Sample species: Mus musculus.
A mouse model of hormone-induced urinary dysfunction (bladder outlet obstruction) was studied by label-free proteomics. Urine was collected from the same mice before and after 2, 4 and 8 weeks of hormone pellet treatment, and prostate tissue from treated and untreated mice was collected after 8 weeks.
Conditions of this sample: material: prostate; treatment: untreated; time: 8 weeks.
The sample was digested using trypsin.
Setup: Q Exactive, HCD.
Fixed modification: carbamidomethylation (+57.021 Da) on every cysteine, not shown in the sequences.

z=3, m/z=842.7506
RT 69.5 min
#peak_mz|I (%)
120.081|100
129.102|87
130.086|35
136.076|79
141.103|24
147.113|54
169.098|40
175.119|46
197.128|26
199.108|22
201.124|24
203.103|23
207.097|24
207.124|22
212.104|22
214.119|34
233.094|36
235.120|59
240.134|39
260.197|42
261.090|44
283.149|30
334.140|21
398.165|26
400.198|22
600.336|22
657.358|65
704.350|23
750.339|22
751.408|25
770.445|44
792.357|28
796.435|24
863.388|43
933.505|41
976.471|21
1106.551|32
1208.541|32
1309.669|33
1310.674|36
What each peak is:
147.113  y1
260.197  y2
600.336  y5
657.358  y6
770.445  y7
933.505  y8
792.357  b7
863.388  b8
976.471  b9
129.102  y1-18
130.086  y1-17
398.165  internal GPQD
136.076  imm(Y)
Possible peptides:
* (+42.01)-ALPHSEDAITGDTDKYLGPQDLK, probability 0.90
PTMs: acetylation on the N-terminus
Theoretical neutral mass: 2525.2286 Da
Precursor mass error: +0.6 ppm
Share of listed intensity explained: 40%
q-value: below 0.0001
Precursor neutral mass: 2525.230 Da
Residues whose order the peaks leave open: A1-D7, T10-K15, P19-D21